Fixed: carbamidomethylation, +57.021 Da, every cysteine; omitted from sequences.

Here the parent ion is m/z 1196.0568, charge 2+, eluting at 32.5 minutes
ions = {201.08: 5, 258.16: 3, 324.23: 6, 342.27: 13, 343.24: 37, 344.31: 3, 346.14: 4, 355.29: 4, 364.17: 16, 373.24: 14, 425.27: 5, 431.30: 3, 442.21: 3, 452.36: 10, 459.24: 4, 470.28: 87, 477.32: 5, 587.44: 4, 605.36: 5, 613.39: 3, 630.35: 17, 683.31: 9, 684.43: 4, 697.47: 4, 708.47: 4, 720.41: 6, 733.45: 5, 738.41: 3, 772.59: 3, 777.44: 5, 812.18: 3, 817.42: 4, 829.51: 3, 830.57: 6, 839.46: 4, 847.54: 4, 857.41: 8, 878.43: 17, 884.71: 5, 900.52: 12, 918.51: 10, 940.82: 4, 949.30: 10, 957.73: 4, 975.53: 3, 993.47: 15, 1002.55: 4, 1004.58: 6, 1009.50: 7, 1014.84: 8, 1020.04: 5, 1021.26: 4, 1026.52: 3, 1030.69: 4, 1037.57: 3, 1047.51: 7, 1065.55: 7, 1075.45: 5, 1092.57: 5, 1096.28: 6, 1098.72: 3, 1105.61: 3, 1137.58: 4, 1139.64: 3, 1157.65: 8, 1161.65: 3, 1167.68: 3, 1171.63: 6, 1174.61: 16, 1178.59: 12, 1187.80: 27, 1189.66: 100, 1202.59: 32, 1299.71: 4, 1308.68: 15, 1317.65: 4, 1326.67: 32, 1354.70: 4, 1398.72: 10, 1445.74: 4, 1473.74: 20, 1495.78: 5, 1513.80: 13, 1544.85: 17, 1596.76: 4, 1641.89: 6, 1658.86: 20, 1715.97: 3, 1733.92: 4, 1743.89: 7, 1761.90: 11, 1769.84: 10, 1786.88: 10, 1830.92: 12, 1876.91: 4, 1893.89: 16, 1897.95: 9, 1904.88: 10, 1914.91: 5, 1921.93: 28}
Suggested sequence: EAYLQQNAFHPVDTFCPPEK - 99%
Mods: only the fixed ones
Calculated mass: 2390.1001 Da
Share of listed intensity explained: 69%
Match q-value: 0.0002
Observed mass: 2390.099 Da
Order taken from the database: E1-A2, P18-K20
Ions assigned:
201.08  b2
258.16  y2-H2O
346.14  b3-H2O
355.29  y3-H2O
364.17  b3
373.24  y3
452.36  y4-H2O
459.24  b4-H2O
470.28  y4
477.32  b4
587.44  b5-H2O
605.36  b5
613.39  y5-NH3
630.35  y5
733.45  b6
777.44  y6
829.51  b7-H2O
847.54  b7
878.43  y7
900.52  b8-H2O
918.51  b8
975.53  y8-H2O
993.47  y8
1037.57  a9
1047.51  b9-H2O
1065.55  b9
1075.45  y9-NH3
1092.57  y9
1171.63  y10-H2O
1174.61  a10
1189.66  y10
1202.59  b10
1299.71  b11
1308.68  y11-H2O
1326.67  y11
1398.72  b12
1473.74  y12
1495.78  b13-H2O
1513.80  b13
1544.85  y13
1596.76  b14-H2O
1658.86  y14
1733.92  a15
1743.89  b15-H2O
1761.90  b15
1769.84  y15-NH3
1786.88  y15
1893.89  a16
1897.95  y16-NH3
1904.88  b16-NH3
1914.91  y16
1921.93  b16

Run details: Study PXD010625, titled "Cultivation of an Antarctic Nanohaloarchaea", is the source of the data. Sample details: run type: fraction series; organism: Candidatus Nanohaloarchaeum antarcticus with Halorubrum lacusprofundi (enrichment co-culture); material: cells (whole cell protein extract); extract: SDS-PAGE gel slice, in-gel trypsin digest; fraction: gel slice 95-175 kDa. The proteins underwent trypsin digestion. Instrument: Orbitrap Fusion Lumos. Fragment m/z values are accurate only to about 0.5.